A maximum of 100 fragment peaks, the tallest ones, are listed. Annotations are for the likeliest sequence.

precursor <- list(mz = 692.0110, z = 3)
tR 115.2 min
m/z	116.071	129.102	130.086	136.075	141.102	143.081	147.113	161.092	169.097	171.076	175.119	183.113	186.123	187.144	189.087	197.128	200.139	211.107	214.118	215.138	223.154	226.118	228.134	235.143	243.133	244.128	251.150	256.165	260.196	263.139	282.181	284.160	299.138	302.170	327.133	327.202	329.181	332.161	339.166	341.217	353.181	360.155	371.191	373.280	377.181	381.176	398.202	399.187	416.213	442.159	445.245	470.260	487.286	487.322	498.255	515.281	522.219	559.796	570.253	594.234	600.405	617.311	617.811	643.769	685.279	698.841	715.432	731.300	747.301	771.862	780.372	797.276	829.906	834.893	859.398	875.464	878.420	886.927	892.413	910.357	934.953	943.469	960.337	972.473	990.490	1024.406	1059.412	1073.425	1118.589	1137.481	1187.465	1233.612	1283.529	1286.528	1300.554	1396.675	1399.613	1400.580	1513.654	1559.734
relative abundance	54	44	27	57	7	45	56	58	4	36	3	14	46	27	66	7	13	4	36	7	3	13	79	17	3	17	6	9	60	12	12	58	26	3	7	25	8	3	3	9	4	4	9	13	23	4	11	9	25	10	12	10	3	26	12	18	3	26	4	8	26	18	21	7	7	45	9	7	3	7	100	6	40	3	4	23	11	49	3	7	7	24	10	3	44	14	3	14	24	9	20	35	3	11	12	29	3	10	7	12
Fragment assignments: 147.113: y1, 260.196: y2, 373.280: y3, 187.144: y3++, 487.322: y4, 600.405: y5, 715.432: y6, 875.464: y7, 990.490: y8, 1118.589: y9, 559.796: y9++, 1233.612: y10, 617.311: y10++, 1396.675: y11, 698.841: y11++, 1559.734: y12, 780.372: y12++, 829.906: y13++, 886.927: y14++, 943.469: y15++, 189.087: b2, 302.170: b3, 416.213: b4, 515.281: b5, 129.102: y1-H2O, 130.086: y1-NH3, 972.473: y8-H2O, 771.862: y12-NH3++, 878.420: y14-NH3++, 934.953: y15-NH3++, 171.076: b2-H2O, 284.160: b3-H2O, 398.202: b4-H2O, 399.187: b4-NH3, 498.255: b5-NH3, 161.092: a2, 487.286: a5, 186.123: internal NV-CO, 197.128: internal TL-H2O, 200.139: internal LN-CO, 214.118: internal NV, 215.138: internal TL, 228.134: internal LN, 235.143: internal VY-CO, 244.128: internal DK, 263.139: internal VY, 299.138: internal YY-CO, 327.133: internal YY, 327.202: internal LNV, 329.181: internal TLN, 341.217: internal INI, 377.181: internal NVY, 442.159: internal YYD, 522.219: internal YDKD, 570.253: internal YYDK, 136.075: Imm-Y, 617.811: y10++ isotope
Rank 1: STLNVYYDKDC[+57.0215]DINIIK, probability 50% or STLNVYYDKDC[+57.0215]DLNIIK, probability 50%
Measured neutral mass: 2073.011 Da

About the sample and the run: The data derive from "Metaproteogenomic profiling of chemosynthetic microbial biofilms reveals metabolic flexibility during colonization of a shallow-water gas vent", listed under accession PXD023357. Sample details: organism: microbial mat metagenome (Epsilon- and Gammaproteobacteria); material: filamentous microbial biofilm; setting: shallow-water marine gas vent, about 3 m depth; extract: total protein, Laemmli buffer and urea, in-gel trypsin digest; method: label-free nanoLC-MS/MS, C18, Q Exactive HF, data-dependent acquisition. enzyme=trypsin.